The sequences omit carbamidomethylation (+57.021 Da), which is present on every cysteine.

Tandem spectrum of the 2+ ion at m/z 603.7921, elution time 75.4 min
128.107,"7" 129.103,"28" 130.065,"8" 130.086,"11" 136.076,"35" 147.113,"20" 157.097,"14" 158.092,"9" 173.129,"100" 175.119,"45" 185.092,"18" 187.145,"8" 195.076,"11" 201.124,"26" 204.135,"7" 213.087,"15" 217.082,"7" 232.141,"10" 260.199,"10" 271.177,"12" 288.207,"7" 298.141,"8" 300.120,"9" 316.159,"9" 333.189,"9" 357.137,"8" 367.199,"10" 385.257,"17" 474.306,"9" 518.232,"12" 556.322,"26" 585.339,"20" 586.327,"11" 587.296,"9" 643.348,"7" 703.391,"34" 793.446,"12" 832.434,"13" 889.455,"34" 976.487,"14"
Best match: (ac)-STSGEFGNPLR
How sure: 99%
Other candidates: none
Theoretical neutral mass: 1205.5677 Da
Backbone bonds with an ion: 8 of 10
Source protein: Ras small monomeric GTPase Rab6 (692966, Q2F5M6)
Organism: Bombyx mori
Observed mass: 1205.570 Da
Order not fixed by the main ion series: S1-T2, G7-N8
Peak labels:
m/z 175.119: y1+
m/z 288.207: y2+
m/z 385.257: y3+
m/z 556.322: y5+
m/z 703.391: y6+
m/z 832.434: y7+
m/z 889.455: y8+
m/z 976.487: y9+
m/z 158.092: y1-NH3+
m/z 271.177: y2-NH3+
m/z 213.087: b2-H2O+
m/z 300.120: b3-H2O+
m/z 357.137: b4-H2O+

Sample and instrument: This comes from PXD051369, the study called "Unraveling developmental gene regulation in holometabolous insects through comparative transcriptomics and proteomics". Sample origin: Bombyx mori. Enzyme: trypsin. Setup: Orbitrap Exploris 480, HCD.